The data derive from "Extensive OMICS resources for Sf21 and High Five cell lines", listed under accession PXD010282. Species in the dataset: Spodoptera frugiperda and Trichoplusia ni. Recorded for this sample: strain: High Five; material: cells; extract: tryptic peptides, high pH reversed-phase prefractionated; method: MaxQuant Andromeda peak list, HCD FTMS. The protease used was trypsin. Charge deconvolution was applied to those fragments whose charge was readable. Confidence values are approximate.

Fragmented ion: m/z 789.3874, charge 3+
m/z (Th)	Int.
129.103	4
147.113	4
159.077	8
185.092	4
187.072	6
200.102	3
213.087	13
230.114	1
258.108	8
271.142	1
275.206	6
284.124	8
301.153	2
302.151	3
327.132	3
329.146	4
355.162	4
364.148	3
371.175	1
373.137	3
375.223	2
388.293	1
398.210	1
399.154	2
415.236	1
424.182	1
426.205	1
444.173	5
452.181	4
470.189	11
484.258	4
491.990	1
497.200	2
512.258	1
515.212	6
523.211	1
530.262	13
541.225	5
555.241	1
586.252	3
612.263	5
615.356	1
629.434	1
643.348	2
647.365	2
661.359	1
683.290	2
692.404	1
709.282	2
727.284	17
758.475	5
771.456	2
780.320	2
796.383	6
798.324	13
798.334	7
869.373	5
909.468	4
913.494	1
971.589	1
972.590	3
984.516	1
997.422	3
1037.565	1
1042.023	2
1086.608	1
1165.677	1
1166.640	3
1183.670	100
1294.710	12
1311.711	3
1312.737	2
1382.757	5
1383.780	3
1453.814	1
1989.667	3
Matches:
#1 DAPDAADAADAAQPDNVEQLIKK	0.99
Calculated mass: 2365.1397 Da | Precursor mass error: +0.3 ppm | Cleavages seen: 18 of 22 | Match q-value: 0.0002 | Source protein: Spectrin alpha chain isoform X1 (LOC113494614, A0A7E5VKL6) | Neutral mass: 2365.140 Da | Order not shown by the fragments: D1-A2, D7-A8, N16-V17, Q19-L20
Matched peaks: 1183.670 y10; 727.284 b8; 798.324 b9; 213.087 internal-PD; 1294.710 y11-NH3; 470.189 b5; 159.077 a2; 284.124 b3; 258.108 internal-EQ; 187.072 b2; 275.206 y2; 541.225 b6; 758.475 y6; 1382.757 y12; 355.162 internal-APDA; 329.146 internal-DNV; 147.113 y1; 129.103 y1-H2O; 185.092 internal-PD-CO; 452.181 b5-H2O; 1311.711 y11; 1166.640 y10-NH3; 373.137 internal-DAAD; 200.102 internal-AQ; 327.132 internal-PDN; 399.154 b4; 709.282 b8-H2O; 647.365 y11-H2O^2; 1042.023 y20^2; 780.320 b9-H2O; 1086.608 y9; 971.589 y8; 1165.677 y10-H2O; 388.293 y3; 1453.814 y13; 984.516 y19^2; 230.114 internal-EQ-CO; 271.142 internal-AAQ; 629.434 y5; 555.241 internal-PDNVE; 523.211 b6-H2O